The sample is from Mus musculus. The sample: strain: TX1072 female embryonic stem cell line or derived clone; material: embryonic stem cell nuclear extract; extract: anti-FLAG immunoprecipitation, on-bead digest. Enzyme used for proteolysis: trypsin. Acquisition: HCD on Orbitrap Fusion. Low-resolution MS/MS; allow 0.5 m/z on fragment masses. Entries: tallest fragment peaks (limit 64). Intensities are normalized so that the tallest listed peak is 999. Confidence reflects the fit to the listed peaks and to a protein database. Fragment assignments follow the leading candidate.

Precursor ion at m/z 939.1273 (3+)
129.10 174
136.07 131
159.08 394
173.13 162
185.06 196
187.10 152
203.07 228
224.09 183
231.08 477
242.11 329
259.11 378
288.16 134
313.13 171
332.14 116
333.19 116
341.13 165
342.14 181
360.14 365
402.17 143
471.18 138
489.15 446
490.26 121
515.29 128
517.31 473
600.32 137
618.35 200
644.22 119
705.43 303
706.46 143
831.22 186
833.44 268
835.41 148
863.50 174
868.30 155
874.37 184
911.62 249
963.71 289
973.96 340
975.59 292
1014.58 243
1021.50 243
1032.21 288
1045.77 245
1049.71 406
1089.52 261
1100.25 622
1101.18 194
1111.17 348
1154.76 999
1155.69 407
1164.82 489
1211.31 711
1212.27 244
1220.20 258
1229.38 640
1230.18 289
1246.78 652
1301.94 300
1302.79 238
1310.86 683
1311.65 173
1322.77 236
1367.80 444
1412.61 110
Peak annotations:
1412.61,y11
863.50,y14++
963.71,y16++
1049.71,y18++
1100.25,y19++
1164.82,y20++
1229.38,y21++
173.13,b2
129.10,y1-H2O
1220.20,y21-H2O++
242.11,b3-H2O
341.13,b4-H2O
136.07,imm. Y
159.08,imm. W
Ranking:
- ATSVEETATSLSLLSVWDKEDGYWK (90%)
Calculated mass: 2814.3600 Da; Mass error: +0.0 ppm; Explained intensity: 24%; Backbone bonds with an ion: 8 of 24; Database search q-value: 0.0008; Protein's organism: Mus musculus; Order not fixed by the main ion series: A1-T2, S3-V4, A8-T9, S10-L11, S12-L14, S15-K25